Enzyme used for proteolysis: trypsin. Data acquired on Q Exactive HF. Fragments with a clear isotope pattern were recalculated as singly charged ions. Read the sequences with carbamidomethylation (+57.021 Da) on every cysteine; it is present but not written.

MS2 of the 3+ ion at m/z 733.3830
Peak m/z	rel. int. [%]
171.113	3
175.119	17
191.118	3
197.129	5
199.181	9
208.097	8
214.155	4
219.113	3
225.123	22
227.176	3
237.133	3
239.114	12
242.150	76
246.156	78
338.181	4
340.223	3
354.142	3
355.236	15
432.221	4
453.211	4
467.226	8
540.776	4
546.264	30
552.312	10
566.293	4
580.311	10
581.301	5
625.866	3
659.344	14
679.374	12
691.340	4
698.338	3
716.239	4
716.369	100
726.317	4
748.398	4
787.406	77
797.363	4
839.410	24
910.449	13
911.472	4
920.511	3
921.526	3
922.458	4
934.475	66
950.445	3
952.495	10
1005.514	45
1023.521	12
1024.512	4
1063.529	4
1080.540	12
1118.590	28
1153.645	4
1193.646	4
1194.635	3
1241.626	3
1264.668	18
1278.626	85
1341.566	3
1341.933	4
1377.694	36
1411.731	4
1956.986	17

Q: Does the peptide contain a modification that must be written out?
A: No, none.

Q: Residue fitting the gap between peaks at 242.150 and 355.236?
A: The residue mass of leucine or isoleucine (L/I) is 113.084, which matches the gap of 113.086.

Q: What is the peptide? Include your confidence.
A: LQLLDTHVCLAFAGLNADAR (99%)

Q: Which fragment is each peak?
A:
171.11	internal GL
175.12	y1
191.12	internal AF-CO
199.18	internal LL-CO
208.10	y4-NH3(2+)
214.16	a2
219.11	internal AF
225.12	b2-NH3
227.18	internal LL
237.13	internal HV
239.11	internal TH
242.15	b2
246.16	y2
338.18	internal THV
354.14	internal DTH
355.24	b3
432.22	y4
453.21	internal DTHV
467.23	internal LDTH
540.78	b9(2+)
546.26	y5
659.34	y6
716.37	y7
787.41	y8
920.51	b8
922.46	y17(2+)
934.48	y9
1005.51	y10
1063.53	b9-NH3
1080.54	b9
1118.59	y11
1193.65	b10
1264.67	b11
1278.63	y12
1377.69	y13
1411.73	b12
1956.99	y18

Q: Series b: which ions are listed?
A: b2, b3, b8, b9, b10, b11 and b12.

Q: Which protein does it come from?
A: Proteasome subunit alpha type (BJF96_g3158, A0A2J8D421), residues 65 to 84.

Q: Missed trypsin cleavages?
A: Count: 0.